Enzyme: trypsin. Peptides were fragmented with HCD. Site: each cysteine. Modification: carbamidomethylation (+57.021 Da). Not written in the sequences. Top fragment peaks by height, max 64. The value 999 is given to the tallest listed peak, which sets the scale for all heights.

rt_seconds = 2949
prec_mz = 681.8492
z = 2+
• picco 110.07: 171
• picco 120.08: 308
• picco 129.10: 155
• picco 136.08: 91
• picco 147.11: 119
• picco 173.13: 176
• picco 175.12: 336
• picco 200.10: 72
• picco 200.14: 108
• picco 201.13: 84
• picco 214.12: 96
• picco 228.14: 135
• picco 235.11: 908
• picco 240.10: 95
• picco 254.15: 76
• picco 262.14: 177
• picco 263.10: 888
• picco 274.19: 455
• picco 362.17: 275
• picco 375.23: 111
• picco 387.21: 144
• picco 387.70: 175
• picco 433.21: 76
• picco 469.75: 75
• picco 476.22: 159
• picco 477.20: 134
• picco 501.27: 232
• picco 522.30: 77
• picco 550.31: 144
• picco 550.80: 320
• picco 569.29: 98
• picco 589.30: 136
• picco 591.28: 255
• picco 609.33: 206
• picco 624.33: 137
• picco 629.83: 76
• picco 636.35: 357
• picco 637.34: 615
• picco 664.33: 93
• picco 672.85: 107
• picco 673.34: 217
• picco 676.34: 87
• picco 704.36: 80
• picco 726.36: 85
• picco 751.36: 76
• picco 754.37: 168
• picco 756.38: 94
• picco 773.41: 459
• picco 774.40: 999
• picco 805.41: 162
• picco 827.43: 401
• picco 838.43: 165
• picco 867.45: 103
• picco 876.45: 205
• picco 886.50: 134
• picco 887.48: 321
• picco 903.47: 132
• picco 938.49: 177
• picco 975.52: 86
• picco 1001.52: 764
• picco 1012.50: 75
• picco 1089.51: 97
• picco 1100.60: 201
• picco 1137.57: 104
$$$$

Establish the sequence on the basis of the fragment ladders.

The 2+ precursor ion, m/z 681.8492, has neutral mass 1361.684 Da.

y series from the C-terminal end, starting value H2O + H+ (19.018):
y1 175.12: +156.10 = R
y2 274.19: +99.07 = V
y4 550.31: +276.12 = a gap that may be E + F (this step gives no order)
y5 637.34: +87.03 = S
y6 774.40: +137.06 = H
y7 887.48: +113.08 = L/I
y8 1001.52: +114.04 = N
y9 1100.60: +99.08 = V
From: last y ion; to: whole peptide (MH+); difference: 262.09 = a gap that may be D + F, or M + M (this step gives no order)

The b series is read from the N-terminus and starts from a proton (1.007):
b2 263.10: +262.09 = a gap that may be D + F, or M + M (this step gives no order)
b3 362.17: +99.07 = V
b4 476.22: +114.05 = N
b5 589.30: +113.08 = L/I
b6 726.36: +137.06 = H
b? 1089.51: +363.15 = unidentified residues
MH+ minus water minus the last b ion: 255.17 = a gap that may be R + V (this step gives no order)

Together the steps give [262.09 Da]VNLHS[276.12 Da]VR, with each open stretch written as its mass. Mass does not tell L from I, so L stands for either.

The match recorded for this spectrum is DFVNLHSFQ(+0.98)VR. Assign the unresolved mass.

DF accounts for the 262.09 gap (calc. 262.095).
FQ(+0.98) accounts for the 276.12 gap (calc. 276.111).
Calculated mass 1361.673 Da; observed 1361.684 Da.

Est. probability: 99%
Matched peaks:
- 110.07: imm H
- 120.08: imm F
- 175.12: y(1)
- 200.14: int. NL-CO
- 214.12: int. VN
- 228.14: int. NL
- 235.11: a(2)
- 263.10: b(2)
- 274.19: y(2)
- 362.17: b(3)
- 387.70: y(6)++
- 476.22: b(4)
- 501.27: y(8)++
- 550.31: y(4)
- 550.80: y(9)++
- 589.30: b(5)
- 624.33: y(10)++
- 637.34: y(5)
- 672.85: prec-H2O++
- 673.34: prec-NH3++
- 726.36: b(6)
- 756.38: y(6)-H2O
- 774.40: y(6)
- 887.48: y(7)
- 1001.52: y(8)
- 1089.51: b(9)
- 1100.60: y(9)